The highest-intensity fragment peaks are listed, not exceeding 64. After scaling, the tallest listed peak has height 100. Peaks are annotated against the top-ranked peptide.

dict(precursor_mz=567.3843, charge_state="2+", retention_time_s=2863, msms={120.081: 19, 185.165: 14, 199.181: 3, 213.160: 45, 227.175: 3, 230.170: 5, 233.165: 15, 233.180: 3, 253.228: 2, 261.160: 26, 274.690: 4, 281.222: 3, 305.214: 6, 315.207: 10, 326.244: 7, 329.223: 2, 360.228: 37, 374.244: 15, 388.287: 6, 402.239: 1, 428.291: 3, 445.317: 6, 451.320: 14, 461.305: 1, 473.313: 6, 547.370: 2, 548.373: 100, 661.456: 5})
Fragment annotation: 451.32 y1, 548.37 y2, 661.46 y3, 461.31 y5++, 213.16 b2, 360.23 b3, 473.31 b4, 185.17 a2, 445.32 a4, 199.18 LI-CO internal, 227.18 LI internal, 233.17 LF-CO internal, 261.16 LF internal, 374.24 LFL internal, 120.08 immonium F, 305.21 intact tag
Peptide call: VLFLIPK[TMTpro] (0.98)
Modifications: a TMTpro tag on K7 | Monoisotopic mass: 1132.7545 Da | Precursor mass error: -0.4 ppm | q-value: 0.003 | Measured neutral mass: 1132.754 Da | Order not fixed by the main ion series: V1-L2

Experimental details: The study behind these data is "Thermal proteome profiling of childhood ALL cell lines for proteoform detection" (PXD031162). The sample originates from Homo sapiens. Thermal proteome profiling of 20 childhood B cell precursor acute lymphoblastic leukemia cell lines was used to detect functional proteoform groups from peptide melting curves and to link proteoform thermal stability to drug sensitivity. Each TMTpro 16-plex set combines eight heating temperatures (41–63 °C) of two cell lines and was deeply fractionated by HiRIEF before LC-MS/MS. The sample: material: cells; health: childhood B cell precursor acute lymphoblastic leukemia; extract: soluble protein after heat treatment; fraction: 56. The proteins were cleaved with trypsin. Fragmentation by HCD; spectra measured on Q Exactive HF.